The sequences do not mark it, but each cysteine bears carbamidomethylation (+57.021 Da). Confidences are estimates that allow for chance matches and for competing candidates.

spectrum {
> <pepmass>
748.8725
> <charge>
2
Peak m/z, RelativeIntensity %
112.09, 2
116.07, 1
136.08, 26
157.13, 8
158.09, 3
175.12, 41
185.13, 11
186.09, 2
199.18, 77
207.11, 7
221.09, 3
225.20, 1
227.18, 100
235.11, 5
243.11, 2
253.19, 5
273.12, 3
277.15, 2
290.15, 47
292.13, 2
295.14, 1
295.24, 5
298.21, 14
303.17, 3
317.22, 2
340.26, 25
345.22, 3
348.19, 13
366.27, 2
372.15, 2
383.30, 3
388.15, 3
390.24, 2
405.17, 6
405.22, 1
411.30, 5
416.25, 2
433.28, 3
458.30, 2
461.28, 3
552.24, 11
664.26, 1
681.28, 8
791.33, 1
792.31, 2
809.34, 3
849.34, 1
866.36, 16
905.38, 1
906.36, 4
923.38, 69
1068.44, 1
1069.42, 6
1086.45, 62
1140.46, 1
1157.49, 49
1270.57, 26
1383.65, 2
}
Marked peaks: 112.09 [imm. R-NH3], 136.08 [imm. Y], 157.13 [int LA-CO], 158.09 [y(1)-NH3], 175.12 [y(1)], 185.13 [int LA], 186.09 [int GQ], 199.18 [a(2)], 207.11 [int AY-CO], 221.09 [int YG], 227.18 [b(2)], 235.11 [int AY], 243.11 [int GGQ], 273.12 [y(2)-NH3], 290.15 [y(2)], 292.13 [int AYG], 298.21 [int LLA], 340.26 [b(3)], 348.19 [int LAY], 372.15 [int GGQE], 383.30 [a(4)], 388.15 [y(3)-NH3], 405.17 [y(3)], 411.30 [b(4)], 461.28 [int LLAY], 552.24 [y(4)], 664.26 [y(5)-NH3], 681.28 [y(5)], 791.33 [y(6)-H2O], 792.31 [y(6)-NH3], 809.34 [y(6)], 849.34 [y(7)-NH3], 866.36 [y(7)], 905.38 [y(8)-H2O], 906.36 [y(8)-NH3], 923.38 [y(8)], 1068.44 [y(9)-H2O], 1069.42 [y(9)-NH3], 1086.45 [y(9)], 1140.46 [y(10)-NH3], 1157.49 [y(10)], 1270.57 [y(11)], 1383.65 [y(12)]
Candidates: {"LLLAYGGQEFDDR": "near certain, 99%"}
Mods: none
Molecular formula: C67H101N17O22
Calculated mass: 1495.7307 Da
Precursor mass error: -0.2 ppm
Backbone bonds with an ion: 12 of 12
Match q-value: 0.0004
Measured neutral mass: 1495.730 Da
Order not fixed by the main ion series: none

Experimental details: Species in the dataset: Spodoptera frugiperda and Trichoplusia ni. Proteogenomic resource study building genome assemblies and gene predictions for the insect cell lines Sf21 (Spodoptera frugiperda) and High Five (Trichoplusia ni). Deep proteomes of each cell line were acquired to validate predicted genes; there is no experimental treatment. Experimental condition: strain: Sf21; material: cells; extract: tryptic peptides, high pH reversed-phase prefractionated; method: MaxQuant Andromeda peak list, HCD FTMS. The enzyme used for digestion was trypsin. Fragment peaks have been charge-reduced to 1+ wherever their charge could be determined.